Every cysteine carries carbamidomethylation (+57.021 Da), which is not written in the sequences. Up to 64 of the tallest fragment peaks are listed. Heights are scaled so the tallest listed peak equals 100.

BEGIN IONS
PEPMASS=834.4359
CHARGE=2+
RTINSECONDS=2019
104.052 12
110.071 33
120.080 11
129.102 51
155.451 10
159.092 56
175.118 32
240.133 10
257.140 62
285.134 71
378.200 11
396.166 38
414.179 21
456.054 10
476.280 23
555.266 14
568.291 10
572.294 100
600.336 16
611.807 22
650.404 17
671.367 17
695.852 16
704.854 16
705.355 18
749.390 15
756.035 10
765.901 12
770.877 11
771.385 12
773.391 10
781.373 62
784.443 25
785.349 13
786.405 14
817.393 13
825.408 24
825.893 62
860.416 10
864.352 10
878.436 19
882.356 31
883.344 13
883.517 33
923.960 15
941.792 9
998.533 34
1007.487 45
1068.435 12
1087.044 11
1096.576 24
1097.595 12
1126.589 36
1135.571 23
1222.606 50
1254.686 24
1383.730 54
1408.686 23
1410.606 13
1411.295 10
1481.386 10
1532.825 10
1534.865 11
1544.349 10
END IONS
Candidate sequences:
1) HFEKQDVLVPWNR, 99%
Mods: none
Chemical formula: C77H114N22O20
Precursor mass error: -0.4 ppm
Explained intensity: 46%
Backbone bonds with an ion: 10 of 12
Precursor neutral mass: 1666.857 Da
Assigned peaks: 175.118 is y1 | 572.294 is y4 | 671.367 is y5 | 784.443 is y6 | 883.517 is y7 | 998.533 is y8 | 1126.589 is y9 | 1254.686 is y10 | 1383.730 is y11 | 765.901 is y12(2+) | 285.134 is b2 | 414.179 is b3 | 785.349 is b6 | 1096.576 is b9 | 555.266 is y4-17 | 396.166 is b3-18 | 257.140 is a2 | 110.071 is imm H | 120.080 is imm F | 159.092 is imm W

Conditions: Sample conditions: run type: standard. Fragmentation = HCD. Sample: chemically synthesised peptides.